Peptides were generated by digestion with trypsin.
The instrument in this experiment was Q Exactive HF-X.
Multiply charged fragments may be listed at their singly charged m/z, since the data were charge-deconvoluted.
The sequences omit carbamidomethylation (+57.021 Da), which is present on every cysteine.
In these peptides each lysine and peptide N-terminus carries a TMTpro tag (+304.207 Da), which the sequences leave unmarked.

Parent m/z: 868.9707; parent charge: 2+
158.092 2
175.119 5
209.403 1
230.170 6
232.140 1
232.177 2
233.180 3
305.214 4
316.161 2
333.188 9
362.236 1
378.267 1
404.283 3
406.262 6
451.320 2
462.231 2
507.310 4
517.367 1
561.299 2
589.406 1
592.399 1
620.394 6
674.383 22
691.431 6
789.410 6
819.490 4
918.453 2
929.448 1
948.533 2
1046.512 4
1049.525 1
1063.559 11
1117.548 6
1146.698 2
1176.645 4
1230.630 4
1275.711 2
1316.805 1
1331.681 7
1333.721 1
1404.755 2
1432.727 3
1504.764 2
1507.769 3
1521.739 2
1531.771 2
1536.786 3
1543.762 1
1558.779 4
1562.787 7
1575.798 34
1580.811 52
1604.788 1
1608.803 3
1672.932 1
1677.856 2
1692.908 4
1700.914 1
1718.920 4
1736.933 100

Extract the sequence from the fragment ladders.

The 2+ precursor ion, m/z 868.9707, has neutral mass 1735.927 Da.

y ions read from the C-terminal end; the starting point is water plus a proton (19.018):
y1 175.119: +156.101 = R
y2 232.140: +57.021 = G
y3 333.188: +101.048 = T
y4 462.231: +129.043 = E
y5 561.299: +99.068 = V
y6 674.383: +113.084 = L/I
y7 789.410: +115.027 = D
y8 918.453: +129.043 = E
y9 1046.512: +128.059 = Q
y10 1117.548: +71.036 = A
y11 1230.630: +113.082 = L/I
y12 1331.681: +101.051 = T
Going from the last y ion to the whole peptide (MH+): 405.25 = T with the terminal +304.21

b series from the N-terminal end, starting value H+ (1.007):
b1 406.262: +405.255 = T with the terminal +304.21
b2 507.310: +101.048 = T
b3 620.394: +113.084 = L/I
b4 691.431: +71.037 = A
b5 819.490: +128.059 = Q
b6 948.533: +129.043 = E
b7 1063.559: +115.026 = D
b8 1176.645: +113.086 = L/I
b9 1275.711: +99.066 = V
b10 1404.755: +129.044 = E
How far from the last b ion to MH+ minus water? 314.17 = residues left unassigned

The matched peptide reads TTLAQEDLVETGR and has a calculated mass of 1735.928 Da. Note that the steps do not separate L from I.

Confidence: 99%
Fragment matches: 158.092 = y1-NH3, 175.119 = y1, 232.140 = y2, 305.214 = whole tag, 316.161 = y3-NH3, 333.188 = y3, 378.267 = a1, 406.262 = b1, 462.231 = y4, 507.310 = b2, 561.299 = y5, 592.399 = a3, 620.394 = b3, 674.383 = y6, 691.431 = b4, 789.410 = y7, 819.490 = b5, 918.453 = y8, 948.533 = b6, 1046.512 = y9, 1063.559 = b7, 1117.548 = y10, 1176.645 = b8, 1230.630 = y11, 1275.711 = b9, 1331.681 = y12, 1404.755 = b10, 1736.933 = parent